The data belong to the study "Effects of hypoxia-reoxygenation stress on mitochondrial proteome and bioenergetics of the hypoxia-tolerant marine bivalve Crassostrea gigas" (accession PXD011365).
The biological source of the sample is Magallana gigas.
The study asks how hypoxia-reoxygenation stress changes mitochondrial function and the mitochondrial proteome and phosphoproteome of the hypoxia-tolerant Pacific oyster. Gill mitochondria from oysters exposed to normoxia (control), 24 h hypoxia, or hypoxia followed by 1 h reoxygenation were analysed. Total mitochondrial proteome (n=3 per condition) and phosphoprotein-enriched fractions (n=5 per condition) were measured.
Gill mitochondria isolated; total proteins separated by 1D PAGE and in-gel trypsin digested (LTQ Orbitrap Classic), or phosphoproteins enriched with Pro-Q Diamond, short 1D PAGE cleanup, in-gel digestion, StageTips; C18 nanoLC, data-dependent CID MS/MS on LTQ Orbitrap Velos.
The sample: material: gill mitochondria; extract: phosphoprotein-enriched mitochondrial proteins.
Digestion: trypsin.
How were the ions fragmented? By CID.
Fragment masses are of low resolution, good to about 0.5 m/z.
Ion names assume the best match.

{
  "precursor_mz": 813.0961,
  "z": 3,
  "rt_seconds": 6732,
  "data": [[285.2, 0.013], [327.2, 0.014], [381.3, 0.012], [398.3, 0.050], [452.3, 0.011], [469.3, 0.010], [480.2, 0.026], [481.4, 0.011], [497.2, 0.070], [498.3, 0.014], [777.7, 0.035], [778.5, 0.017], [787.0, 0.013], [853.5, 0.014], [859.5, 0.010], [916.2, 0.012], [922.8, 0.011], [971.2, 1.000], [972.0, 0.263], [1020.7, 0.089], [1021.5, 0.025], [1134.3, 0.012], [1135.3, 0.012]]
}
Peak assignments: b4 (398.3), b5-NH3 (480.2), b5-NH3 13C (481.4), b5 (497.2), b5 13C (498.3), y18++ (971.2), y19++ (1020.7)
Best hit: AVNLVPGDIC(+57.02)EISVGDKVPADIR (60%)